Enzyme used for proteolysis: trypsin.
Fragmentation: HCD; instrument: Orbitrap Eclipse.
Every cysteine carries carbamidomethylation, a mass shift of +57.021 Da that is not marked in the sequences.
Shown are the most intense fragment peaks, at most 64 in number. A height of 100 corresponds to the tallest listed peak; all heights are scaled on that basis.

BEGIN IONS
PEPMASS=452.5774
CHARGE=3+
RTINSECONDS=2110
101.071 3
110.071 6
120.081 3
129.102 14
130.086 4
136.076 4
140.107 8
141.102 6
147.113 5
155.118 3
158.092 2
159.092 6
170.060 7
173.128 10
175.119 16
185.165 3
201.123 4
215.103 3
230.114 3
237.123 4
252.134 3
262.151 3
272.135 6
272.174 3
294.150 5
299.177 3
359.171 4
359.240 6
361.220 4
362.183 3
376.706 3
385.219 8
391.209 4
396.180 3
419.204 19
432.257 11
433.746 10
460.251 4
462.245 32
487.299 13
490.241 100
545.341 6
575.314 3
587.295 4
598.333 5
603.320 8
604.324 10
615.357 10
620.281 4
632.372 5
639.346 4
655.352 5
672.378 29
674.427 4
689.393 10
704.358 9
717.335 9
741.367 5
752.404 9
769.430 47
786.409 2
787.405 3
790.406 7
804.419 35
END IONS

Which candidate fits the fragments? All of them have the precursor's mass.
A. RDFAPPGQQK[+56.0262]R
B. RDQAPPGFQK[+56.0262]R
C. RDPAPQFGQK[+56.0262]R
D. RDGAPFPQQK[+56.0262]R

Candidate A, RDFAPPGQQK[+56.0262]R. Compare the matched b and y ions: 14 for A, 4 for B, 4 for C and 6 for D.

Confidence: 0.90
Identified fragments: 175.119 is y1; 359.240 is y2; 487.299 is y3; 615.357 is y4; 672.378 is y5; 769.430 is y6; 385.219 is y6²⁺; 433.746 is y7²⁺; 272.135 is b2; 419.204 is b3; 490.241 is b4; 587.295 is b5; 294.150 is b5²⁺; 741.367 is b7; 158.092 is y1-NH3; 598.333 is y4-NH3; 655.352 is y5-NH3; 752.404 is y6-NH3; 376.706 is y6-NH3²⁺; 362.183 is b7-H2O²⁺; 391.209 is a3; 462.245 is a4; 252.134 is int(PPG); 101.071 is immonium Q; 120.081 is immonium F